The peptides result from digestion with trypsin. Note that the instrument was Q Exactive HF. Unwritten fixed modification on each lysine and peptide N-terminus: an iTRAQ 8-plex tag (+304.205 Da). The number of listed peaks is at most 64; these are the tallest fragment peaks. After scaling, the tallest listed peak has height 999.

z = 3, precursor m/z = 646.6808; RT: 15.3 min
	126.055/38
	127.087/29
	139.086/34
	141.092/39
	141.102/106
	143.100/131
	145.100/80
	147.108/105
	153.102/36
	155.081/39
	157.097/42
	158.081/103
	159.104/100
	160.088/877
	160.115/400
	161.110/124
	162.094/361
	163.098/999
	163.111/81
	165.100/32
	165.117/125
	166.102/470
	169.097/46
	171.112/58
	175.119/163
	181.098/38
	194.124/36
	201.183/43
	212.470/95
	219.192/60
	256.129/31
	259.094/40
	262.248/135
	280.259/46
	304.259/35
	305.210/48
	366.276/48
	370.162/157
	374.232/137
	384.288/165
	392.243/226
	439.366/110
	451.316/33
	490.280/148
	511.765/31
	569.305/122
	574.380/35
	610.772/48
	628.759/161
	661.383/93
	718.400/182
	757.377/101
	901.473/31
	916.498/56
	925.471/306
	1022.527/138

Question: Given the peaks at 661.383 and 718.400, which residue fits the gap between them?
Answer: Here the gap is 57.017, a match for glycine (G) with its residue mass of 57.021.

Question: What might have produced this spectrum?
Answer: SPTAGPTPPATSPAPER (very high, 99%)

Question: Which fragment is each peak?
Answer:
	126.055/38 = n/a
	127.087/29 = n/a
	139.086/34 = n/a
	141.092/39 = n/a
	141.102/106 = n/a
	143.100/131 = n/a
	145.100/80 = n/a
	147.108/105 = n/a
	153.102/36 = n/a
	155.081/39 = n/a
	157.097/42 = n/a
	158.081/103 = n/a
	159.104/100 = n/a
	160.088/877 = n/a
	160.115/400 = n/a
	161.110/124 = n/a
	162.094/361 = n/a
	163.098/999 = n/a
	163.111/81 = n/a
	165.100/32 = n/a
	165.117/125 = n/a
	166.102/470 = n/a
	169.097/46 = n/a
	171.112/58 = n/a
	175.119/163 = y1
	181.098/38 = n/a
	194.124/36 = n/a
	201.183/43 = n/a
	212.470/95 = n/a
	219.192/60 = n/a
	256.129/31 = n/a
	259.094/40 = n/a
	262.248/135 = n/a
	280.259/46 = n/a
	304.259/35 = n/a
	305.210/48 = intact tag
	366.276/48 = n/a
	370.162/157 = n/a
	374.232/137 = n/a
	384.288/165 = n/a
	392.243/226 = b1
	439.366/110 = n/a
	451.316/33 = n/a
	490.280/148 = n/a
	511.765/31 = y10++
	569.305/122 = y5
	574.380/35 = n/a
	610.772/48 = n/a
	628.759/161 = n/a
	661.383/93 = b4
	718.400/182 = b5
	757.377/101 = y7
	901.473/31 = n/a
	916.498/56 = b7
	925.471/306 = y9
	1022.527/138 = y10

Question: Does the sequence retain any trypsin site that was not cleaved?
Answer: None were missed.